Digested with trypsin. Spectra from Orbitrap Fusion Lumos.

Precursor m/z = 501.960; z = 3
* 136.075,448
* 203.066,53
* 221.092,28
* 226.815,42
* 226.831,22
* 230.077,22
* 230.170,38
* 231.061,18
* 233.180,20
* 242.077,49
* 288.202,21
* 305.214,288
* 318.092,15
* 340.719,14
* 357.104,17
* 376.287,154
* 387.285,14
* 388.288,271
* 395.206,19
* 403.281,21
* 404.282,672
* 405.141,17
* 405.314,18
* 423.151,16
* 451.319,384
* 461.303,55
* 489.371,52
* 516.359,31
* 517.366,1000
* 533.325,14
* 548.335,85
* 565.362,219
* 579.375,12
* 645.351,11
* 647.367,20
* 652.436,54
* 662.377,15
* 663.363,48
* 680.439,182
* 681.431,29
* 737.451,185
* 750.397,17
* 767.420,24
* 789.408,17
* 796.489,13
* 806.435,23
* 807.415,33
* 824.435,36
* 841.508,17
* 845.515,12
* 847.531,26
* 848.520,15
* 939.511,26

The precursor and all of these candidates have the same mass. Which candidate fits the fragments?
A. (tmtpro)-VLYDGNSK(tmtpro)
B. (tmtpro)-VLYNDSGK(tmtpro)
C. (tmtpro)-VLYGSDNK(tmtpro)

C, that is, (tmtpro)-VLYGSDNK(tmtpro). Matching the b and y ions to the spectrum gives 5 for A, 5 for B and 8 for C.

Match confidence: confident
Assignments: b(2) at 517.366, b(1) at 404.282, Imm-Y at 136.075, y(1) at 451.319, tag ion at 305.214, y(2) at 565.362, b(4) at 737.451, a(1) at 376.287, y(2)-NH3 at 548.335, a(3) at 652.436, int(SD) at 203.066, a(2) at 489.371, y(3)-NH3 at 663.363, y(5) at 824.435, y(5)-NH3 at 807.415, int(YG) at 221.092, b(6) at 939.511, y(4) at 767.420, y(5)-H2O at 806.435, int(DN) at 230.077, y(4)-NH3 at 750.397, int(YGSD) at 423.151, y(3)-H2O at 662.377